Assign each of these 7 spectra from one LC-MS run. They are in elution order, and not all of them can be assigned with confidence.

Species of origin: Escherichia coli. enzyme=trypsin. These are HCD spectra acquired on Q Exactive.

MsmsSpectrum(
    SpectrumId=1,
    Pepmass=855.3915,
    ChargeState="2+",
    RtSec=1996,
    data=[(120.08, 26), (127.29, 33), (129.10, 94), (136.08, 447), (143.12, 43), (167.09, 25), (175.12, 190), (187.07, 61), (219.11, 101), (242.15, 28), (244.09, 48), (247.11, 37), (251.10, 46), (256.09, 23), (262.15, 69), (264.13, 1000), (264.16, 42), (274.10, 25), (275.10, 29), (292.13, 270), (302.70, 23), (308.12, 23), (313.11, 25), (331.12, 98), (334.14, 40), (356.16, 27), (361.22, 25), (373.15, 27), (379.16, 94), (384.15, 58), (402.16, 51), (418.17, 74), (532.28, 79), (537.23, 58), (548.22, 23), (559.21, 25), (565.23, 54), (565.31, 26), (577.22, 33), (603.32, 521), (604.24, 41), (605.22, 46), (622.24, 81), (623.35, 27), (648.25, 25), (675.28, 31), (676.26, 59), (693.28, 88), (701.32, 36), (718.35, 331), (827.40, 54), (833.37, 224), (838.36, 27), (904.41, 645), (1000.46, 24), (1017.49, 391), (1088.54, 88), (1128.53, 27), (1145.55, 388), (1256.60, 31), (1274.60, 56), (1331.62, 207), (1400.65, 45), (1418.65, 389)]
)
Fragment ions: {"y1 +R": 175.12, "y2 +S": 262.15, "y3 +V": 361.22, "y5 +GN": 532.28, "y6 +A": 603.32, "y7 +D": 718.35, "y8 +D": 833.37, "y9 +A": 904.41, "y10 +I": 1017.49, "y11 +A": 1088.54, "y12 +G": 1145.55, "y13 +E": 1274.60, "y14 +G": 1331.62, "y15 +S": 1418.65, "b2 +[Carbamidomethyl]-AY": 292.13, "b3 +S": 379.16, "b5 +GE": 565.23, "b6 +G": 622.24, "b7 +A": 693.28, "y7-NH3": 701.32, "y10-NH3": 1000.46, "y12-NH3": 1128.53, "y13-H2O": 1256.60, "b4-H2O": 418.17, "b6-H2O": 604.24, "b7-H2O": 675.28, "a2": 264.13, "a5": 537.23, "int GE": 187.07, "int GAI": 242.15, "int GEG": 244.09, "int YS": 251.10, "int SGE-H2O": 256.09, "int SGE": 274.10, "int YSG": 308.12, "int SGEG": 331.12, "immonium Y": 136.08}
Possible sequences: {"[Carbamidomethyl]-AYSGEGAIADDAGNVSR": "45%"}
Observed mass: 1708.768 Da

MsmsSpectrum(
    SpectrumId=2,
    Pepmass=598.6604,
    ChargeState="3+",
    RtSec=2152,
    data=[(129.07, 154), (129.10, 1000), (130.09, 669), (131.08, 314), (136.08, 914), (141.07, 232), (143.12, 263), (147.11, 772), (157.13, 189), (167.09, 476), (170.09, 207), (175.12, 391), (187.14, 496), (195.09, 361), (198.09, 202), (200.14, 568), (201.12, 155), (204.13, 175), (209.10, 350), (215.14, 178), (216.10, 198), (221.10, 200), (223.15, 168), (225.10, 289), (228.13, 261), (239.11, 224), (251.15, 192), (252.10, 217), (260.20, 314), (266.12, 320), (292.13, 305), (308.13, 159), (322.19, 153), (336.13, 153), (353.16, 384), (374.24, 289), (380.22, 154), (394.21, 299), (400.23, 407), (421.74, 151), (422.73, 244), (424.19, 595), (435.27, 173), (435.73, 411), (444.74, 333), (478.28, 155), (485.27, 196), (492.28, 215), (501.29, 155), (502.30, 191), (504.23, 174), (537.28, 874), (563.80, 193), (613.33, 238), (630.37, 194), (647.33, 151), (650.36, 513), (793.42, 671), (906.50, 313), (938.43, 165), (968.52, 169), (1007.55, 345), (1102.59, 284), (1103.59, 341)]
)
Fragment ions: {"y1 +K": 147.11, "y2 +L": 260.20, "y3 +N": 374.24, "y4 +Q": 502.30, "y6 +YQ": 793.42, "y7 +L": 906.50, "y8 +T": 1007.55, "b2 +[Carbamidomethyl]-TG": 216.10, "b3 +H": 353.16, "b4 +A": 424.19, "b5 +L": 537.28, "b6 +L": 650.36, "b7 2+ +H": 394.21, "b8 2+ +T": 444.74, "y1-H2O": 129.10, "y1-NH3": 130.09, "y4-NH3": 485.27, "y5-NH3": 613.33, "y9-H2O 2+": 563.80, "b2-H2O": 198.09, "b8-H2O 2+": 435.73, "b9-H2O 2+": 492.28, "a1": 131.08, "int GH-CO": 167.09, "int TL-CO": 187.14, "int GH": 195.09, "int NL-CO": 200.14, "int HA": 209.10, "int TL": 215.14, "int HT-H2O": 221.10, "int LH-CO": 223.15, "int NL": 228.13, "int HT": 239.11, "int LH": 251.15, "int GHA": 266.12, "int YQ": 292.13, "int HAL": 322.19, "int HALL": 435.27, "immonium Y": 136.08}
Possible sequences: {"[Carbamidomethyl]-TGHALLHTLYQQNLK": "70%"}
Observed mass: 1792.959 Da

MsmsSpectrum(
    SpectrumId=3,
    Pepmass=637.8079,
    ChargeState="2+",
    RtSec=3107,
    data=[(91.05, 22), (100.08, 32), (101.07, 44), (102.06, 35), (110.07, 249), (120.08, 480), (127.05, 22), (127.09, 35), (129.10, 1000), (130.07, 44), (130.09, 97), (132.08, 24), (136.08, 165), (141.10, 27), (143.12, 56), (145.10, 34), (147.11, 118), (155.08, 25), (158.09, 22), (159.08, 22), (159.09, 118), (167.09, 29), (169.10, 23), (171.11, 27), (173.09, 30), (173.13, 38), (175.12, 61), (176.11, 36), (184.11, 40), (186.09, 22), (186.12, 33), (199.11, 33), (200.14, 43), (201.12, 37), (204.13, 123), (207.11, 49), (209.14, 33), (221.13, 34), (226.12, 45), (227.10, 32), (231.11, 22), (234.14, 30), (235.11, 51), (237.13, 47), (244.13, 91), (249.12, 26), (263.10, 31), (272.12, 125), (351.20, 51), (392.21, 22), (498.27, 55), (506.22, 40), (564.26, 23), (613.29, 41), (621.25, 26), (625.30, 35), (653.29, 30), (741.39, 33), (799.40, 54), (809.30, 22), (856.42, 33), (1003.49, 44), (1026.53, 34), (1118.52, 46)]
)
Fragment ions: {"y1 +K": 147.11, "y2 +G": 204.13, "y3 +F": 351.20, "y4 +F": 498.27, "y6 +KD": 741.39, "y7 +D": 856.42, "y8 +F": 1003.49, "y9 +D": 1118.52, "b2 +[Carbamidomethyl]-VD": 272.12, "y1-NH3": 130.09, "y2-H2O": 186.12, "a1": 129.10, "a2": 244.13, "int DF-CO": 235.11, "int DF": 263.10, "int DFDK": 506.22, "immonium F": 120.08}
Possible sequences: {"[Carbamidomethyl]-VDFDKDFFGK": "90%"}
Mods: carbamidomethylation on the N-terminus | Molecular formula: C60H83N13O18 | Precursor mass error: +2.6 ppm | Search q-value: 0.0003 | Observed mass: 1273.601 Da | Residues the ladder does not order: K5-D6

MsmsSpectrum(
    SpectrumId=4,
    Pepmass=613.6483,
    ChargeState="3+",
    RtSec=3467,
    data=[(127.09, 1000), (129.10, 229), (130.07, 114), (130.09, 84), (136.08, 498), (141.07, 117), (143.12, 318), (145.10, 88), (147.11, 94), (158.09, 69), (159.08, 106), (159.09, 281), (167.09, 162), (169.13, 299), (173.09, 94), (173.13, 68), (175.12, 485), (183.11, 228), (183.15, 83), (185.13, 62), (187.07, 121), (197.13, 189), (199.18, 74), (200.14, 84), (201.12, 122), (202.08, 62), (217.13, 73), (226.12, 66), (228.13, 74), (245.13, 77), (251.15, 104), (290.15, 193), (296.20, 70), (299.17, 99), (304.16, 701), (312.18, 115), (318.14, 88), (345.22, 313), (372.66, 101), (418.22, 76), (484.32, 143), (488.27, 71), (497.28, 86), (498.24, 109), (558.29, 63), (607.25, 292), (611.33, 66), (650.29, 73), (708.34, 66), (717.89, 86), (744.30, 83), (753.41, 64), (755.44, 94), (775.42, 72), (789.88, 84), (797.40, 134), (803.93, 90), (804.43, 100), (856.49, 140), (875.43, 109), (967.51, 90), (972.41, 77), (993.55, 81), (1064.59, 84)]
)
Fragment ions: {"y1 +R": 175.12, "y2 +H": 312.18, "y4 +GE": 498.24, "y5 +L": 611.33, "y6 +W": 797.40, "y8 +GI": 967.51, "b2 +[Carbamidomethyl]-IQ": 299.17, "b5 +TGT": 558.29, "y1-NH3": 158.09, "a1": 143.12, "immonium W": 159.09}
Possible sequences: {"[Carbamidomethyl]-IQTGTWQGIWLGEHR": "75%"}
Observed mass: 1837.923 Da

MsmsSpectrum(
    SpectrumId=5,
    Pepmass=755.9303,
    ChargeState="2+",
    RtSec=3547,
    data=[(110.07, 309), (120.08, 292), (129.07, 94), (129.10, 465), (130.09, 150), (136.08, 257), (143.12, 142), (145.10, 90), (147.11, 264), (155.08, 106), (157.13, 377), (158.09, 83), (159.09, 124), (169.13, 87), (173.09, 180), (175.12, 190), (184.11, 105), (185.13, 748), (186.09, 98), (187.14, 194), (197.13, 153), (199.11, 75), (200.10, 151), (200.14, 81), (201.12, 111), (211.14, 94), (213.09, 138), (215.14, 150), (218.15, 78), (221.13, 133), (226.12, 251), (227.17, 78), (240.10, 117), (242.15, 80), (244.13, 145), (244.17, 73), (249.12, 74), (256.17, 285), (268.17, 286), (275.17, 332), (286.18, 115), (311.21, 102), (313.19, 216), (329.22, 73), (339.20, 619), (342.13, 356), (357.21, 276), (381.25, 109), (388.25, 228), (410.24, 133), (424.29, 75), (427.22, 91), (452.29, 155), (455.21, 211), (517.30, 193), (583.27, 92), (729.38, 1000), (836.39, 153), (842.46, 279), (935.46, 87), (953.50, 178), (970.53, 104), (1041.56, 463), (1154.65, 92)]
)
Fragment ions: {"y1 +K": 147.11, "y2 +A": 218.15, "y3 +G": 275.17, "y4 +I": 388.25, "y5 +Q[Deamidated]": 517.30, "y7 +PD": 729.38, "y8 +L": 842.46, "y10 +AQ": 1041.56, "y11 +I": 1154.65, "b2 +LA": 185.13, "b3 +A": 256.17, "b4 +T": 357.21, "y1-H2O": 129.10, "y1-NH3": 130.09, "y2-H2O": 200.14, "y2-NH3": 201.12, "y9-NH3": 953.50, "b4-H2O": 339.20, "b5-H2O": 452.29, "a2": 157.13, "a4": 329.22, "int GA": 129.07, "int AT-CO": 145.10, "int AT-H2O": 155.08, "int AT": 173.09, "int TI-CO": 187.14, "int TI-H2O": 197.13, "int AQ": 200.10, "int LP": 211.14, "int PD": 213.09, "int TI": 215.14, "int AAT-H2O": 226.12, "int QL": 242.15, "int AAT": 244.13, "int ATI-H2O": 268.17, "int ATI": 286.18, "int IAQ": 313.19, "int PDQ[Deamidated]": 342.13, "int AQLP": 410.24, "int LPDQ[Deamidated]": 455.21, "int PDQ[Deamidated]IGA": 583.27}
Possible sequences: {"LAATIAQLPDQ[Deamidated]IGAK": "99%"}
Mods: deamidation on Q11 | Molecular formula: C67H115N17O22 | Precursor mass error: +3.8 ppm | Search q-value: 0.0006 | Observed mass: 1509.846 Da | Residues the ladder does not order: L1-A2, A6-Q7, P9-D10

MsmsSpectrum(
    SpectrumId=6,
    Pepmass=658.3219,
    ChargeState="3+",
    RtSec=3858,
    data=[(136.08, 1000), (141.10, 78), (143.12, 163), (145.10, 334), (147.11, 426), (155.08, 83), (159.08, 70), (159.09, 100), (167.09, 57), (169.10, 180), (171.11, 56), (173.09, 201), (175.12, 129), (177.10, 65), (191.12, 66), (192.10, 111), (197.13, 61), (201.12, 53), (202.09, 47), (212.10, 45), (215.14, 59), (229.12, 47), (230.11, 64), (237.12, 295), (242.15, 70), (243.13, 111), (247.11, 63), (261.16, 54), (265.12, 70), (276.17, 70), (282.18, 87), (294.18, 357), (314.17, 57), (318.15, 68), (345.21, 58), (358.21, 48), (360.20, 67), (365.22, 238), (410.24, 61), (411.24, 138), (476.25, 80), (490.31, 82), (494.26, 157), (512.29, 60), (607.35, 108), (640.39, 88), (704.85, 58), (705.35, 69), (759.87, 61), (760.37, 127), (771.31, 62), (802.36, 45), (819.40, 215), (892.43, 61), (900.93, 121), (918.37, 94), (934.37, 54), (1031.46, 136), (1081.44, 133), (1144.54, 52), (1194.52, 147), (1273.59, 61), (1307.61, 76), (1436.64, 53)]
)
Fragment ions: {"y1 +K": 147.11, "y2 +F": 294.18, "y3 +A": 365.22, "y4 +E": 494.26, "y5 +I": 607.35, "y11 2+": 704.85, "y13 2+ +TQ": 819.40, "y14 2+ +Y": 900.93, "b2 +AT": 173.09, "y2-H2O": 276.17, "y4-H2O": 476.25, "y12-H2O 2+": 759.87, "y12-NH3 2+": 760.37, "b2-H2O": 155.08, "b3-H2O": 318.15, "a2": 145.10, "int TQ-H2O": 212.10, "int IE-CO": 215.14, "int TQ": 230.11, "int TY-CO": 237.12, "int IE": 243.13, "int TY-H2O": 247.11, "int TY": 265.12, "int IEA": 314.17, "immonium Y": 136.08, "y11 2+ iso1": 705.35}
Possible sequences: {"ATYTQTH[Carbamidomethyl]MDFIIEAFK": "55%", "ATYTQTHM[Carbamidomethyl]DFIIEAFK": "10%", "ATYTQTHMD[Carbamidomethyl]FIIEAFK": "5%"}
Observed mass: 1971.944 Da

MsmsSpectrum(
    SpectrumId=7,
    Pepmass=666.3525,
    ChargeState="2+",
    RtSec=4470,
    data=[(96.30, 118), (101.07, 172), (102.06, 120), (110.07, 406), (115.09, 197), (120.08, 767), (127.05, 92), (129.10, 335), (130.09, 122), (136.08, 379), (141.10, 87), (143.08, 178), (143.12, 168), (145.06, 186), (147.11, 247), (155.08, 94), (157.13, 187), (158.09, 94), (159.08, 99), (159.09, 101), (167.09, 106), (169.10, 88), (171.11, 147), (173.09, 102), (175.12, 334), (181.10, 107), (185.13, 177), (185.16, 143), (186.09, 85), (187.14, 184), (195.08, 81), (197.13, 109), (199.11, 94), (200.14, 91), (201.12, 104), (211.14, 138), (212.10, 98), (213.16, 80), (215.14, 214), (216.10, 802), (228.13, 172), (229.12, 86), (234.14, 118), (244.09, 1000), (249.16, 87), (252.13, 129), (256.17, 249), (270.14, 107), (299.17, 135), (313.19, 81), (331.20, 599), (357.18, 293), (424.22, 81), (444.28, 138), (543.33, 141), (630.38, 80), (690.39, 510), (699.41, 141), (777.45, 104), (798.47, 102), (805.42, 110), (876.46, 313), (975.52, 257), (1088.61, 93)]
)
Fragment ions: {"y1 +R": 175.12, "y5": 543.33, "y6 +F": 690.39, "y7 +D": 805.42, "y8 +A": 876.46, "y9 +V": 975.52, "y10 +L": 1088.61, "b2 +[Carbamidomethyl]-DA": 244.09, "b3 +L": 357.18, "y1-NH3": 158.09, "a1": 145.06, "a2": 216.10, "immonium F": 120.08}
Possible sequences: {"[Carbamidomethyl]-DALVADFPGLTR": "65%", "D[Carbamidomethyl]ALVADFPGLTR": "5%"}
Observed mass: 1330.690 Da